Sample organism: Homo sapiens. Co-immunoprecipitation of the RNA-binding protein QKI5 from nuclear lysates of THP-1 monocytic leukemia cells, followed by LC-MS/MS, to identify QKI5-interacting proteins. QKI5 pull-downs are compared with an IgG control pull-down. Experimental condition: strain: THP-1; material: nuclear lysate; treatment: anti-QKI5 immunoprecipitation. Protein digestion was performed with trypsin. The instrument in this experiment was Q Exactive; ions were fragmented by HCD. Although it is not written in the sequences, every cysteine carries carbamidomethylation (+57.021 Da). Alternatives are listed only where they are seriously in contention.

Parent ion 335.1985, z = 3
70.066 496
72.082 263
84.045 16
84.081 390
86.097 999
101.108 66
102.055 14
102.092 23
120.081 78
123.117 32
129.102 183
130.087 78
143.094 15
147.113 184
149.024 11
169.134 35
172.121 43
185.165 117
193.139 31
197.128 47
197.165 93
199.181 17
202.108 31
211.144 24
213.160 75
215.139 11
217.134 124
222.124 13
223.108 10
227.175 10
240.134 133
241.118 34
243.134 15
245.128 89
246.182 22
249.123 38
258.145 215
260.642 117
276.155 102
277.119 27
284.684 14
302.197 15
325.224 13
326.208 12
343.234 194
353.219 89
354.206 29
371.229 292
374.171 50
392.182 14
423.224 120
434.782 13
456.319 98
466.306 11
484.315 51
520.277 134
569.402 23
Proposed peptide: KEILPFEK
Match confidence: 0.99
PTMs: none; Formula: C48H78N10O13; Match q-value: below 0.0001; Protein match: SAFB-like transcription modulator (SLTM, Q9NWH9); Taxon: Homo sapiens; Neutral mass: 1002.574 Da
Annotation:
* 70.066 = imm. P
* 84.045 = imm. E-H2O
* 84.081 = imm. K-NH3
* 86.097 = imm. L/I
* 101.108 = a(1)
* 102.055 = imm. E
* 120.081 = imm. F
* 129.102 = y(1)-H2O
* 130.087 = y(1)-NH3
* 147.113 = y(1)
* 199.181 = internal IL-CO
* 211.144 = internal LP
* 215.139 = internal EI-CO
* 217.134 = internal PF-CO
* 227.175 = internal IL
* 240.134 = b(2)-H2O
* 241.118 = b(2)-NH3
* 243.134 = internal EI
* 245.128 = internal PF
* 249.123 = internal FE-CO
* 258.145 = b(2)
* 260.642 = y(4)²⁺
* 276.155 = y(2)
* 277.119 = internal FE
* 343.234 = a(3)
* 353.219 = b(3)-H2O
* 354.206 = b(3)-NH3
* 371.229 = b(3)
* 374.171 = internal PFE
* 423.224 = y(3)
* 456.319 = a(4)
* 466.306 = b(4)-H2O
* 484.315 = b(4)
* 520.277 = y(4)